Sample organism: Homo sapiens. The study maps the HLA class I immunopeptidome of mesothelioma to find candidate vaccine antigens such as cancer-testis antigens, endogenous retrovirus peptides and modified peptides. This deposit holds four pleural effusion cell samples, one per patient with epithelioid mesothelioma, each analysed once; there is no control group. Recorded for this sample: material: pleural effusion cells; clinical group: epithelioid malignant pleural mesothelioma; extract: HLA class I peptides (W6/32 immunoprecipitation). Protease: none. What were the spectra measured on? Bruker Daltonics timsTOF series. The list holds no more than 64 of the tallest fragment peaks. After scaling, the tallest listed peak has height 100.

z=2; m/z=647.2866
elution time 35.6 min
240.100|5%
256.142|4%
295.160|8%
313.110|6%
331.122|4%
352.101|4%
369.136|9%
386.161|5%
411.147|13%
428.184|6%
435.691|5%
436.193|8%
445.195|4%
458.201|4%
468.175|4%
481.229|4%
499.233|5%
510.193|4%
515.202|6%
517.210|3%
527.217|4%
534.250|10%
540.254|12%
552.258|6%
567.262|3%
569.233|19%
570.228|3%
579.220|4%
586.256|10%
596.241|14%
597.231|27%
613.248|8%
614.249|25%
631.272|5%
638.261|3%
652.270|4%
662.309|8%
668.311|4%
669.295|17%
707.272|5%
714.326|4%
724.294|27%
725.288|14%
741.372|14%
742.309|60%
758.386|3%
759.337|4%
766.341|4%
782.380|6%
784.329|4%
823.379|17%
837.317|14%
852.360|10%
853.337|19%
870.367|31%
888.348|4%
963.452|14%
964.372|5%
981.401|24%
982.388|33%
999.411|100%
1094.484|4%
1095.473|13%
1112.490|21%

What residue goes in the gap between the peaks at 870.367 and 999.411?
The spacing comes out at 129.044. That corresponds to glutamate (E), residue mass 129.043.

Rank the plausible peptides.
QSDPWQQELY
Match probability: 0.99

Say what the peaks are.
y2 = 295.160 | y4 = 552.258 | y7 = 963.452 | b3 = 331.122 | b5 = 614.249 | b6 = 742.309 | b7 = 870.367 | b8 = 999.411 | b9 = 1112.490 | y4-H2O = 534.250 | y5-H2O = 662.309 | b3-H2O = 313.110 | b4-NH3 = 411.147 | b5-H2O = 596.241 | b5-NH3 = 597.231 | b6-H2O = 724.294 | b6-NH3 = 725.288 | b7-H2O = 852.360 | b7-NH3 = 853.337 | b8-H2O = 981.401 | b8-NH3 = 982.388 | b9-H2O = 1094.484 | b9-NH3 = 1095.473 | a5 = 586.256 | int(QQE) = 386.161 | int(DPWQ) = 527.217 | int(PWQQ) = 540.254 | int(PWQQE) = 669.295 | int(PWQQEL) = 782.380

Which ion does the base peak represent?
The peak at m/z 999.411 is the ion b8, which here means the first 8 residues (QSDPWQQE), charge 1+.